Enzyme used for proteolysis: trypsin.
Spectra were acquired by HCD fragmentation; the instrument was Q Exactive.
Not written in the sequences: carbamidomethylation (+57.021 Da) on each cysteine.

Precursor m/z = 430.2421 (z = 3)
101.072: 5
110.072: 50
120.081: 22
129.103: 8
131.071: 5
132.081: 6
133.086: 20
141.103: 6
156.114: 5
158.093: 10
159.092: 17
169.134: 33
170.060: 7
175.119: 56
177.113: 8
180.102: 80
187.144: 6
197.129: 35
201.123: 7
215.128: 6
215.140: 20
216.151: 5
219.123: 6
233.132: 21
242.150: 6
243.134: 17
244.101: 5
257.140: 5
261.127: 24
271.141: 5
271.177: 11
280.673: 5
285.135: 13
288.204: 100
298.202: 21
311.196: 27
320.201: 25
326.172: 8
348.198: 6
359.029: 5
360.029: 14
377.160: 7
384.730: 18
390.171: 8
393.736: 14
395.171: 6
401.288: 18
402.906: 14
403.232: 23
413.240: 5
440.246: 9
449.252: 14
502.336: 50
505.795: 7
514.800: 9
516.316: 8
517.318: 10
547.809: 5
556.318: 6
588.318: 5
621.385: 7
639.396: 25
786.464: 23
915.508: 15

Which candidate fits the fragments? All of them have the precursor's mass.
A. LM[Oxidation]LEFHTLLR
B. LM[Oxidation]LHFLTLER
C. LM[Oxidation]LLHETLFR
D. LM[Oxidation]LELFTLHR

A, that is, LM[Oxidation]LEFHTLLR. How many b and y ions match? 12 for A, 5 for B, 5 for C and 7 for D.

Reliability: 0.99
Matched peaks: immonium H 110.072; immonium F 120.081; y_1-NH3 158.093; y_1 175.119; int TL-CO 187.144; b_2-CH4SO 197.129; int TL 215.140; a_2 233.132; int LE 243.134; int FH-CO 257.140; b_2 261.127; y_2-NH3 271.177; int FH 285.135; y_2 288.204; y_5-H2O++ 311.196; y_5++ 320.201; y_6-H2O++ 384.730; int M[Oxidation]LE 390.171; y_6++ 393.736; y_3 401.288; y_7-H2O++ 449.252; y_4 502.336; y_8-H2O++ 505.795; y_8++ 514.800; y_9-CH4SO++ 556.318; y_9++ 588.318; y_5-H2O 621.385; y_5 639.396; y_6 786.464; y_7 915.508